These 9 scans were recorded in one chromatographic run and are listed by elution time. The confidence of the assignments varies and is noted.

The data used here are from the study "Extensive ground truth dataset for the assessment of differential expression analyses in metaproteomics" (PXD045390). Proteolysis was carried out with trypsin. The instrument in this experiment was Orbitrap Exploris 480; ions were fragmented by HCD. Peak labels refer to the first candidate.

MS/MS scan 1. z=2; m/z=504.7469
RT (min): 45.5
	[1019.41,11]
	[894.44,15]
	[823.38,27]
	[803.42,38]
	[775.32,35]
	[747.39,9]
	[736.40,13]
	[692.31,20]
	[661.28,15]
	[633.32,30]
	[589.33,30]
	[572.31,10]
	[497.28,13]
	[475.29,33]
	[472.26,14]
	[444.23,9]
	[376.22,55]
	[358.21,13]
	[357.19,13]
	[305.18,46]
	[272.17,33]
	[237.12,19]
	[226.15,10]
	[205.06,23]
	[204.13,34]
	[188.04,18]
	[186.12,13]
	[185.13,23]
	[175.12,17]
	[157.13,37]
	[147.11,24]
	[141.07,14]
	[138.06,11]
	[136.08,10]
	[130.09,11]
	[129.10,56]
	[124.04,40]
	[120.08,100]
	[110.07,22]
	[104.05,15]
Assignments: y1+ at 175.12 | y5+ at 633.32 | y7+ at 803.42 | b2+ at 205.06 | b2-CH4SO+ at 141.07 | Imm-M at 104.05
Putative IDs:
- GM(+15.99)GITEVER with an M+1 precursor - 55%

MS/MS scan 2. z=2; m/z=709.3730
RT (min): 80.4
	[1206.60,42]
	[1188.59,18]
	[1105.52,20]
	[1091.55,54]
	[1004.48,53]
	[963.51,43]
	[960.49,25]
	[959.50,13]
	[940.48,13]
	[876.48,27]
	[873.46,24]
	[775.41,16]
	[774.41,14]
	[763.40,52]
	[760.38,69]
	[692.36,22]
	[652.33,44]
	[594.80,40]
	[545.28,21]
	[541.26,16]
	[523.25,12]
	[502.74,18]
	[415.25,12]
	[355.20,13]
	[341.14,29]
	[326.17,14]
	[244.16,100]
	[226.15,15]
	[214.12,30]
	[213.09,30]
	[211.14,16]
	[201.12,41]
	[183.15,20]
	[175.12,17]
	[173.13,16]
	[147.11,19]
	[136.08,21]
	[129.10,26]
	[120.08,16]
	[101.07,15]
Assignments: y1+ at 147.11 | y2+ at 244.16 | y6+ at 692.36 | y7+ at 763.40 | y8+ at 876.48 | y9+ at 963.51 | y11+ at 1206.60 | y12++ at 652.33 | b2+ at 211.14 | b3+ at 326.17 | b5+ at 541.26 | y1-H2O+ at 129.10 | y2-H2O+ at 226.15 | y3-H2O+ at 355.20 | y11-H2O+ at 1188.59 | y11-H2O++ at 594.80 | b5-H2O+ at 523.25 | a2+ at 183.15 | internal-SI-CO at 173.13 | internal-SI at 201.12 | internal-PD at 213.09 | internal-PDQ at 341.14 | Imm-Q at 101.07 | Imm-F at 120.08
Putative IDs:
- LPDQSIAFTAEPK with an M+1 precursor - 99%
Intensity explained: 62%
Bond coverage: 9 of 12

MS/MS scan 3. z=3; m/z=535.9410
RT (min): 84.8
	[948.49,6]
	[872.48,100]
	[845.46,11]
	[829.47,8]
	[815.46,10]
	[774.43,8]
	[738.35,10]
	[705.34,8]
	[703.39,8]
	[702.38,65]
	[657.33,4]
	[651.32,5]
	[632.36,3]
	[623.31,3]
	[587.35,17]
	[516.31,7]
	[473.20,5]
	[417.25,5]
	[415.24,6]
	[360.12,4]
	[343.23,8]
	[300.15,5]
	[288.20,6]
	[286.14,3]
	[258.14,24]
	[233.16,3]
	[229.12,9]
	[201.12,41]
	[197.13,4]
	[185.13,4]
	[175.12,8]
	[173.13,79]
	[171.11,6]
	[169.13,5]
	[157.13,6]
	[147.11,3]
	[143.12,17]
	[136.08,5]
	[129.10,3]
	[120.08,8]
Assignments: y1+ at 175.12 | y5+ at 651.32 | y6+ at 738.35 | y8+ at 948.49 | b2+ at 185.13 | b6+ at 657.33 | a2+ at 157.13 | Imm-Y at 136.08
Putative IDs:
- LAPDM(+15.99)LPLSGQYQR with an M+1 precursor - 65%

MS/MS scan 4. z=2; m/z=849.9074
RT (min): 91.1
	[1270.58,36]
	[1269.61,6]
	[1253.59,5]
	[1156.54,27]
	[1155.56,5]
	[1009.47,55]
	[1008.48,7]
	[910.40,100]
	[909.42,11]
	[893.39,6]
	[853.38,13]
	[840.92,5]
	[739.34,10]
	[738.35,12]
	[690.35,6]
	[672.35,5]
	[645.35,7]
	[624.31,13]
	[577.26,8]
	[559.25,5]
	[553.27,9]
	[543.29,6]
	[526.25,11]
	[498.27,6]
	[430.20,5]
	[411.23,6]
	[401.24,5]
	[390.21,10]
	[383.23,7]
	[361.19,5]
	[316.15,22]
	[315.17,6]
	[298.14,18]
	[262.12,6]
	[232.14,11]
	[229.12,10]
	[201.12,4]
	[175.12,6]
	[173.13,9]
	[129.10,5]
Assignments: y1+ at 175.12 | y2+ at 232.14 | y4+ at 390.21 | y5+ at 553.27 | y6+ at 624.31 | y7+ at 738.35 | y8+ at 853.38 | y9+ at 910.40 | y10+ at 1009.47 | y11+ at 1156.54 | y12+ at 1270.58 | b2+ at 229.12 | b3+ at 316.15 | b6+ at 690.35 | y9-NH3+ at 893.39 | b3-H2O+ at 298.14 | b4-H2O+ at 411.23 | b5-NH3+ at 526.25 | b6-H2O+ at 672.35 | a2+ at 201.12 | internal-NF at 262.12 | internal-SIN at 315.17 | internal-NFV at 361.19 | internal-DSIN at 430.20
Putative IDs:
- IDSINFVGN(+0.98)NAYSAGR - 60%
- IDSINFVGNN(+0.98)AYSAGR - 40%
The doubt is over which residue is modified.

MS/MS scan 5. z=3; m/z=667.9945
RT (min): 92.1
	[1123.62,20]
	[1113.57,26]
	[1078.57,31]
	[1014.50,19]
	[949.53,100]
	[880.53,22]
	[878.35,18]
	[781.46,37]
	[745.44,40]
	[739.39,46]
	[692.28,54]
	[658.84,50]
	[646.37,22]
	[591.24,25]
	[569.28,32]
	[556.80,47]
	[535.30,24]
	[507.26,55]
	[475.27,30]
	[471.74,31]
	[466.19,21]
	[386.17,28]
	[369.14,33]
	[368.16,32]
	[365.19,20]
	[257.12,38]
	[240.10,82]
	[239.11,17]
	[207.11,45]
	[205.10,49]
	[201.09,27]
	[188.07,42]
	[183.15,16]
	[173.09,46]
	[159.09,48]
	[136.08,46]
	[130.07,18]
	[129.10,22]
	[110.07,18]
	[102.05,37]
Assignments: y5+ at 591.24 | y6+ at 692.28 | y7+ at 878.35 | b7+ at 781.46 | b8+ at 880.53 | b10+ at 1123.62 | a1+ at 102.05 | Imm-W at 159.09
Putative IDs:
- ELRPLTAVENWTDDEGR with an M+1 precursor - 90%
Intensity explained: 19%
Bond coverage: 5 of 16

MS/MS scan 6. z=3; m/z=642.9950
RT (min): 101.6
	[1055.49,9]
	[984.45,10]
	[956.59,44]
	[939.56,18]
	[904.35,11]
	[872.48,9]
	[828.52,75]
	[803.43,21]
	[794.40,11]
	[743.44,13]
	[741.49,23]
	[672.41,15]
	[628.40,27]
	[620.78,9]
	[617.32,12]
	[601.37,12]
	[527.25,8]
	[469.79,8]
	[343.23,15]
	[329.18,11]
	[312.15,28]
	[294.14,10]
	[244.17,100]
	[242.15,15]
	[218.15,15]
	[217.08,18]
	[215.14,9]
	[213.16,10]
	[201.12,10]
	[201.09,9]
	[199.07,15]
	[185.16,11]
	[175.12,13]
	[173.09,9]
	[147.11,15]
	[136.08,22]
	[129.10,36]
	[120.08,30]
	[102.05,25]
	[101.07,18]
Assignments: y2+ at 218.15 | y6+ at 601.37 | y7+ at 672.41 | y8+ at 743.44 | y9+ at 872.48 | b9+ at 984.45 | b10+ at 1055.49 | y2-NH3+ at 201.12 | Imm-Q at 101.07 | Imm-E at 102.05 | Imm-Y at 136.08
Putative IDs:
- VPYYTTMAGAEAAAQAIKA - 90%
Intensity explained: 20%
Bond coverage: 6 of 18

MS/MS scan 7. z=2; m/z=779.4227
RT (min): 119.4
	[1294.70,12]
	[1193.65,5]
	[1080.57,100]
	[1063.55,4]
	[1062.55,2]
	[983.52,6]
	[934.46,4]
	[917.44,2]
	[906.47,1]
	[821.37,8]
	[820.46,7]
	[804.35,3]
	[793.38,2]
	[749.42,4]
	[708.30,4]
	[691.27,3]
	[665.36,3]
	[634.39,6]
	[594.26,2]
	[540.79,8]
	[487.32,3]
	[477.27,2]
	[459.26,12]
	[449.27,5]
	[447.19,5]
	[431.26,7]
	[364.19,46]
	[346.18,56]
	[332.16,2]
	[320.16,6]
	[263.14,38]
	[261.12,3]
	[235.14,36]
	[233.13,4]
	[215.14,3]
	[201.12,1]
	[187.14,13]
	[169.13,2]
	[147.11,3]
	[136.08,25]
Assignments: y1+ at 147.11 | y4+ at 487.32 | y5+ at 634.39 | y6+ at 749.42 | y7+ at 820.46 | y8+ at 983.52 | y9+ at 1080.57 | y9++ at 540.79 | y10+ at 1193.65 | y11+ at 1294.70 | b2+ at 263.14 | b3+ at 364.19 | b4+ at 477.27 | y9-H2O+ at 1062.55 | y9-NH3+ at 1063.55 | b3-H2O+ at 346.18 | b4-H2O+ at 459.26 | a2+ at 235.14 | a4+ at 449.27 | internal-TI-CO at 187.14 | internal-VT at 201.12 | internal-TI at 215.14 | internal-PY-CO at 233.13 | internal-PY at 261.12 | internal-PYA at 332.16 | internal-PYAD at 447.19 | internal-PYADF at 594.26 | internal-PYADFN at 708.30 | Imm-Y at 136.08
Putative IDs:
- YVTIPYADFNLLK with an M+1 precursor - 99%
Intensity explained: 91%
Bond coverage: 9 of 12

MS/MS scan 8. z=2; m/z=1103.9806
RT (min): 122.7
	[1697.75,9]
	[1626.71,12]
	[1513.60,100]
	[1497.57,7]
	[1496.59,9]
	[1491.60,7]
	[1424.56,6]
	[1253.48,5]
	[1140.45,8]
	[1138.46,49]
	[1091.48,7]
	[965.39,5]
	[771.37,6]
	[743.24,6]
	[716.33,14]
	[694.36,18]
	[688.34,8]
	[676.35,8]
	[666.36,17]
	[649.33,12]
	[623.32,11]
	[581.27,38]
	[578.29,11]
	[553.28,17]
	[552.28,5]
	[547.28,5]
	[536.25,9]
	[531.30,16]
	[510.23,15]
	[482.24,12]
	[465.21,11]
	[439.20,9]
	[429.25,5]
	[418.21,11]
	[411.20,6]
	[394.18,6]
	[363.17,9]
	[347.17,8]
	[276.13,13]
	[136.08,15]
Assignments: y7+ at 743.24 | y11+ at 1138.46 | y12+ at 1253.48 | y14+ at 1513.60 | b4+ at 363.17 | b5+ at 510.23 | b6+ at 581.27 | b7+ at 694.36 | b7-H2O+ at 676.35 | a5+ at 482.24 | a6+ at 553.28 | a7+ at 666.36 | internal-GFA at 276.13 | internal-FALP at 429.25 | internal-AYGF at 439.20 | Imm-Y at 136.08
Putative IDs:
- AAYGFALPYDPAQVGDTDENA plus a sodium ion in place of a proton (+21.982 Da), site not determined - 40%

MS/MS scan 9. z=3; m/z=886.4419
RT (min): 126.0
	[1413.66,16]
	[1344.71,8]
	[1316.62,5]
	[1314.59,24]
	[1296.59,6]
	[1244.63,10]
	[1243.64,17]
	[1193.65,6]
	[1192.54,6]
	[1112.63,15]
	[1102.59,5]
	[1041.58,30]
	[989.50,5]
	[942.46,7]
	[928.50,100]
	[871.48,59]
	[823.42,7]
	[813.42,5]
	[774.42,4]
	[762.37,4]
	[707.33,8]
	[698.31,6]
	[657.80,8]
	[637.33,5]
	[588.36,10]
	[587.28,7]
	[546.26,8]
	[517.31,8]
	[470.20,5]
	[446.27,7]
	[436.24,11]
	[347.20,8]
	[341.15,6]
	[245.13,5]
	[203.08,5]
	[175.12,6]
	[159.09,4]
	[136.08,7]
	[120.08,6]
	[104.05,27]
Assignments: y1+ at 175.12 | y3+ at 347.20 | y4+ at 446.27 | y5+ at 517.31 | y6+ at 588.36 | y7+ at 774.42 | y8+ at 871.48 | y8++ at 436.24 | y9+ at 928.50 | y10+ at 1041.58 | y11+ at 1112.63 | y12+ at 1243.64 | b2+ at 245.13 | b5+ at 546.26 | b8+ at 813.42 | b9+ at 942.46 | b13+ at 1314.59 | b14+ at 1413.66 | b13-H2O+ at 1296.59 | internal-MA at 203.08 | Imm-M at 104.05 | Imm-W at 159.09
Putative IDs:
- IMTAEGPLEADDAVMALGPWAAVATR with an M+1 precursor - 50%
- IMTAEGPIEADDAVMALGPWAAVATR with an M+1 precursor - 50%
I/L variants: identical fragment masses.